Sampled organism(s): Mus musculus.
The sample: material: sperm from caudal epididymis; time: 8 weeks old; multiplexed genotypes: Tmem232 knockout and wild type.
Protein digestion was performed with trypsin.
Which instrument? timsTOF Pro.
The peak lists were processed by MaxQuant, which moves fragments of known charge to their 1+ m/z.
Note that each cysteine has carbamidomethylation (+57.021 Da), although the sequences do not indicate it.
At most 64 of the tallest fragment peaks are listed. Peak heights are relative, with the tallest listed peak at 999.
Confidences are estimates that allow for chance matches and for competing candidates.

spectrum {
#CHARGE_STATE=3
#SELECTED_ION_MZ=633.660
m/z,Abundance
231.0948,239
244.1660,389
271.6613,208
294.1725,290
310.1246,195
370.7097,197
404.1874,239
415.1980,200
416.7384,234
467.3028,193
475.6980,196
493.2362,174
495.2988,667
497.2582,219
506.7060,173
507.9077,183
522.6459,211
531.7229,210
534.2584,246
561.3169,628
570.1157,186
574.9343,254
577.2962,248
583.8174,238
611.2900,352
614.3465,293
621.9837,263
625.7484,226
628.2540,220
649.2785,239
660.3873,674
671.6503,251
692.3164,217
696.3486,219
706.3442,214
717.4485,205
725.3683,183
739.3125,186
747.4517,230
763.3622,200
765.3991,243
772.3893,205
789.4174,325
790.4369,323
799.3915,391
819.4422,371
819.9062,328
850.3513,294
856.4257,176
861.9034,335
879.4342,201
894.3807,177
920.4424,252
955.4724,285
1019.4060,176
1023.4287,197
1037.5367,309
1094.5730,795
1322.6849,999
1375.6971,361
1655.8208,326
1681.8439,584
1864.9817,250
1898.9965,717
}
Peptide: QRPIHLSFDIDAFDPK
Conf.: 0.90
Mods: none
Formula: C87H131N23O25
Theoretical neutral mass: 1897.9686 Da
Cleavages seen: 7 of 15
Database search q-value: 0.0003
Source protein: Arginase-2, mitochondrial (Arg2, O08691)
Protein's organism: Mus musculus
Order not shown by the fragments: Q1-I4, H5-S7, A12-D14, P15-K16
Labelled peaks: y(2) 244.1660 | y(5) 577.2962 | y(6) 692.3164 | y(8) 920.4424 | y(9)^2 534.2584 | b(4) 495.2988 | b(7)^2 416.7384 | b(9) 1094.5730 | b(11) 1322.6849 | b(14) 1655.8208 | y(14)-NH3^2 799.3915 | b(5)-H2O 614.3465 | b(12)-H2O 1375.6971 | b(14)-NH3^2 819.9062